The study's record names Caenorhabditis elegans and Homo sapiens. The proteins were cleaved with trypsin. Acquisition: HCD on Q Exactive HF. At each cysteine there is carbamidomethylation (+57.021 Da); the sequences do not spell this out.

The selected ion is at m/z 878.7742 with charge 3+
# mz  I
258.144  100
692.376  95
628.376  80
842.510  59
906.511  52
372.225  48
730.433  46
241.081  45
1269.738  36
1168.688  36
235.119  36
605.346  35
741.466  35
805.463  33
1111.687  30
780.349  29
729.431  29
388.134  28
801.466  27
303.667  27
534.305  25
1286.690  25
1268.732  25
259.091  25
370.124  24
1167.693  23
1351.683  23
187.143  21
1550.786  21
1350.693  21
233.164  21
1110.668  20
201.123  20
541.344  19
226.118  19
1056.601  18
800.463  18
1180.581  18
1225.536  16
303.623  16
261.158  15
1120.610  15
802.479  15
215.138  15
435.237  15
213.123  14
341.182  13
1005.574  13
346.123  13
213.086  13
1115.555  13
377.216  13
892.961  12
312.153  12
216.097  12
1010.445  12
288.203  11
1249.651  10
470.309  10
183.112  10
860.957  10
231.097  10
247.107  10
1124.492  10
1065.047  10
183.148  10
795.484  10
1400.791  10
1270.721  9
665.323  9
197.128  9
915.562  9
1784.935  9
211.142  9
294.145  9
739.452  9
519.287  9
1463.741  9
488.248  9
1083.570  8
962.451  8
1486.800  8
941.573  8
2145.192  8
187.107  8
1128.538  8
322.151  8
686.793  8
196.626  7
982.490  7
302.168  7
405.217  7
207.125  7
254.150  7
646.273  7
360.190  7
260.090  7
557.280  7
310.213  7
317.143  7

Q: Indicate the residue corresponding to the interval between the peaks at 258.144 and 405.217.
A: A residue mass of 147.068, that of phenylalanine (F), matches the observed gap of 147.073.

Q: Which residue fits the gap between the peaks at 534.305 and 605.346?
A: The difference is 71.041, which corresponds to alanine (A), residue mass 71.037.

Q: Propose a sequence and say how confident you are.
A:
#1 SGLFTNTEPHSITEDVTISAVM(+15.99)LR	98%

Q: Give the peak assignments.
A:
m/z 288.203: y2+
m/z 435.237: y3+
m/z 534.305: y4+
m/z 605.346: y5+
m/z 692.376: y6+
m/z 805.463: y7+
m/z 906.511: y8+
m/z 1005.574: y9+
m/z 1120.610: y10+
m/z 1249.651: y11+
m/z 1350.693: y12+
m/z 1550.786: y14+
m/z 1784.935: y16+
m/z 892.961: y16++
m/z 1065.047: y19++
m/z 1115.555: y20++
m/z 258.144: b3+
m/z 405.217: b4+
m/z 470.309: y4-CH4SO+
m/z 541.344: y5-CH4SO+
m/z 628.376: y6-CH4SO+
m/z 741.466: y7-CH4SO+
m/z 842.510: y8-CH4SO+
m/z 941.573: y9-CH4SO+
m/z 1056.601: y10-CH4SO+
m/z 1286.690: y12-CH4SO+
m/z 1180.581: y21-NH3++
m/z 488.248: b5-H2O+
m/z 377.216: a4+
m/z 317.143: int TNT
m/z 322.151: int PHS
m/z 346.123: int TED
m/z 665.323: int PHSITE
Another precursor seems to contribute: EEEVTGPVIAPLFPQK [z=2] - b2+ 259.091, y3+ 372.225, b3+ 388.134, y6+ 729.431, y7+ 800.463